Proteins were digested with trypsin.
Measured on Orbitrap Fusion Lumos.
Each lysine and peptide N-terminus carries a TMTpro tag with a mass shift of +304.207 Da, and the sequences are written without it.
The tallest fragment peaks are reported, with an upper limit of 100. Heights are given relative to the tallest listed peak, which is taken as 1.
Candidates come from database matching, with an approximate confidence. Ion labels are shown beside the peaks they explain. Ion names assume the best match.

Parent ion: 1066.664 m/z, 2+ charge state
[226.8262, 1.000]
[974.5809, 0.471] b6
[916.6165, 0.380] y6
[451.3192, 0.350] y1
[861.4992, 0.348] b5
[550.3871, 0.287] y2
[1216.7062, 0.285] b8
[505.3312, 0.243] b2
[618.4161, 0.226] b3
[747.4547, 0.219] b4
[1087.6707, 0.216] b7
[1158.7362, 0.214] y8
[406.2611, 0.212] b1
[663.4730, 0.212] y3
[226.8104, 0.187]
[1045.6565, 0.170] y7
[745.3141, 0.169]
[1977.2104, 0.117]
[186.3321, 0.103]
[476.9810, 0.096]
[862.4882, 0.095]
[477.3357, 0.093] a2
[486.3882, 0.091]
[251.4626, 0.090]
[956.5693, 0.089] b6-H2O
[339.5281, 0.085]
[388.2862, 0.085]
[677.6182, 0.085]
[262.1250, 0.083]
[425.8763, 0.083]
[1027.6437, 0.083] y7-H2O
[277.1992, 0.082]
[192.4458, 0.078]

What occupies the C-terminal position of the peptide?
K, lysine.

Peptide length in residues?
Length: 14 residues.

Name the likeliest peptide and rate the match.
TVLENIIEGPVIVK, probability 99%

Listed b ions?
b1, b2, b3, b4, b5, b6, b7 and b8.

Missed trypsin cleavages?
None present.

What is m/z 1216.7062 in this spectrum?
For m/z 1216.7062, the assignment is b8: the first 8 residues (TVLENIIE), charge 1+.

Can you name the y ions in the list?
y1, y2, y3, y6, y7 and y8.